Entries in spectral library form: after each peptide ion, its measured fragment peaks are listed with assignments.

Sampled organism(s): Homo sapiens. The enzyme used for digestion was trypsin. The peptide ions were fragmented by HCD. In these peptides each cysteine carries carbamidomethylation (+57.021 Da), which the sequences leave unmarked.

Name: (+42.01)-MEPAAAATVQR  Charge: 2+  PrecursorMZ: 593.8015
129.103 : 71
141.103 : 358 (internal-PA-CO)
146.064 : 184 (a1)
169.098 : 531 (internal-PA)
174.059 : 205 (b1)
175.120 : 289 (y1)
221.086 : 94
240.136 : 454 (internal-PAA)
252.136 : 128
267.001 : 97
268.980 : 55
272.174 : 126
281.053 : 73
283.178 : 81
285.011 : 314
286.011 : 74
286.153 : 93 (y2-NH3)
299.064 : 81
303.103 : 126 (b2)
303.180 : 131 (y2)
311.173 : 179 (internal-PAAA)
323.173 : 111
351.168 : 148
355.072 : 535
382.212 : 64 (internal-PAAAA)
400.157 : 98 (b3)
402.248 : 111 (y3)
442.754 : 106 (y9++)
471.193 : 101 (b4)
503.297 : 451 (y4)
542.235 : 62 (b5)
574.335 : 710 (y5)
619.352 : 68
627.362 : 66 (y6-H2O)
628.349 : 72 (y6-NH3)
645.372 : 894 (y6)
716.409 : 999 (y7)
787.447 : 421 (y8)
884.500 : 539 (y9)
1002.539 : 64
Confidence: 0.99

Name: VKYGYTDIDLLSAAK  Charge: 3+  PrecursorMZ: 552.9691
101.072 : 108
104.053 : 162
110.072 : 80
120.081 : 669
129.066 : 54
129.102 : 446 (y1-H2O)
133.128 : 69
136.076 : 223 (imm. Y)
145.098 : 58 (y3++)
147.113 : 87 (y1)
172.116 : 220
173.129 : 108
191.118 : 100
201.124 : 171 (y2-NH3)
207.113 : 88
217.137 : 999
229.119 : 89
235.107 : 58
245.132 : 148
289.188 : 71 (y3)
376.220 : 258 (y4)
489.304 : 258 (y5)
597.315 : 61
600.230 : 66
602.390 : 178 (y6)
611.338 : 72
662.325 : 126
666.316 : 69
712.350 : 85
716.340 : 68
717.417 : 419 (y7)
827.389 : 231 (b7)
830.497 : 73 (y8)
846.956 : 58
847.470 : 64
859.417 : 328
862.409 : 54
863.406 : 526
976.481 : 68
1055.496 : 91
Confidence: 0.99